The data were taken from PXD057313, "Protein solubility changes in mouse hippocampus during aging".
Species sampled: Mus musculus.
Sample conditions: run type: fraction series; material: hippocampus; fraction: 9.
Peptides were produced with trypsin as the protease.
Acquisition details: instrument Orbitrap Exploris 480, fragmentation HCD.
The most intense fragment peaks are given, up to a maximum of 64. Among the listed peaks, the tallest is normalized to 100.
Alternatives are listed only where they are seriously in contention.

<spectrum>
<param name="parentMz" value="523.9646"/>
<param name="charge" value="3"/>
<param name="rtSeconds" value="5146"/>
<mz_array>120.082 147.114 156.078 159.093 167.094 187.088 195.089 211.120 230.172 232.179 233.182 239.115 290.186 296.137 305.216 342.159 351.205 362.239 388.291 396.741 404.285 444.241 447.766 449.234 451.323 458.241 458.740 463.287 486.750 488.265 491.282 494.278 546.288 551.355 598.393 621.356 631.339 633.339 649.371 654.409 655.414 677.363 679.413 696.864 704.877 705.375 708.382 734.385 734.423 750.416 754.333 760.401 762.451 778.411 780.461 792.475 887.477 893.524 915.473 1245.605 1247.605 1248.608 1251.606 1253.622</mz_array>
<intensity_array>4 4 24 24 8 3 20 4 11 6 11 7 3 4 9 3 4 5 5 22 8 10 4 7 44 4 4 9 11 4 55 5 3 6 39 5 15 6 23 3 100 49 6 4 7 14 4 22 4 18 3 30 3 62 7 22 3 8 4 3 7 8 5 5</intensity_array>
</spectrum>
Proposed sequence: (tmtpro)-GEWTHGFK(tmtpro), 99%
Modifications: a TMTpro tag on the N-terminus and a TMTpro tag on K8
Theoretical neutral mass: 1568.8597 Da
Precursor mass error: +7.8 ppm
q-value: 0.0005
Peak labels:
y1 +K(tmtpro) 451.323
y2 +F 598.393
y3 +G 655.414
y4 +H 792.475
y4++ 396.741
y5 +T 893.524
b1 +(tmtpro)-G 362.239
b2 +E 491.282
b3 +W 677.363
b4 +T 778.411
b5 +H 915.473
b5++ 458.241
b6++ +G 486.750
b4-H2O 760.401
b5-H2O++ 449.234
a2 463.287
a3 649.371
a4 750.416
a5 887.477
int. HG-CO 167.094
int. HG 195.089
int. TH-CO 211.120
int. TH 239.115
int. THG 296.137
int. HGF 342.159
F immonium 120.082
W immonium 159.093
whole tag 305.216
b5++ iso1 458.740